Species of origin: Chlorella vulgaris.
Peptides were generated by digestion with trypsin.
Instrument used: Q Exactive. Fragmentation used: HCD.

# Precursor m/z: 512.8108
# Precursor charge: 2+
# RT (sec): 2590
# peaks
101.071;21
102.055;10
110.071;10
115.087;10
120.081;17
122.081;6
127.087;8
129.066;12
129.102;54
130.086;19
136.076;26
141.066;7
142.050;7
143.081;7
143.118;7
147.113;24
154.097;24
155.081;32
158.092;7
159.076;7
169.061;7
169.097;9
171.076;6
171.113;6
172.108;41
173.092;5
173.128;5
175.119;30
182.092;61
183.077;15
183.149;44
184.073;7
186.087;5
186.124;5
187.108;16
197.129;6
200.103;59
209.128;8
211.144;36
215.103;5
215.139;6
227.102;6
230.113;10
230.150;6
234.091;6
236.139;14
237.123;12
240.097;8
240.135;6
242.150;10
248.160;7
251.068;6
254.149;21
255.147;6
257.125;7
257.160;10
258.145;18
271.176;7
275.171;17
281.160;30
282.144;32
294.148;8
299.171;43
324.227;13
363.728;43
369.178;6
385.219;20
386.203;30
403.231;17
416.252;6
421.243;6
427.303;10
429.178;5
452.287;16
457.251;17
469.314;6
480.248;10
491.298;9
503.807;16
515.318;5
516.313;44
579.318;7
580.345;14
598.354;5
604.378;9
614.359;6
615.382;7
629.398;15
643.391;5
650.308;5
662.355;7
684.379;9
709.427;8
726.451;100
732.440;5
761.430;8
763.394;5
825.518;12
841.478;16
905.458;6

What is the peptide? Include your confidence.
QAVPIIQQK (confidence 0.99)

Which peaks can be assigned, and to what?
147.113 y1, 275.171 y2, 403.231 y3, 516.313 y4, 629.398 y5, 726.451 y6, 363.728 y6²⁺, 825.518 y7, 200.103 b2, 299.171 b3, 129.102 y1-H2O, 130.086 y1-NH3, 257.160 y2-H2O, 258.145 y2-NH3, 385.219 y3-H2O, 386.203 y3-NH3, 709.427 y6-NH3, 182.092 b2-H2O, 183.077 b2-NH3, 281.160 b3-H2O, 282.144 b3-NH3, 491.298 b5-H2O, 604.378 b6-H2O, 732.440 b7-H2O, 101.071 a1, 172.108 a2, 271.176 a3, 503.807 p-H2O²⁺, 143.118 internal AV-CO, 171.113 internal AV, 183.149 internal PI-CO, 197.129 internal VP, 211.144 internal PI, 242.150 internal IQ, 257.125 internal QQ, 324.227 internal PII, 452.287 internal PIIQ, 580.345 internal PIIQQ

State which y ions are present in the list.
y1, y2, y3, y4, y5, y6 and y7.

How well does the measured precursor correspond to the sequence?
The theoretical m/z is 512.8111, which gives an error of -0.6 ppm.

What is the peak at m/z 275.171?
Peak at m/z 275.171, assigned y2: the last 2 residues (QK), charge 1+.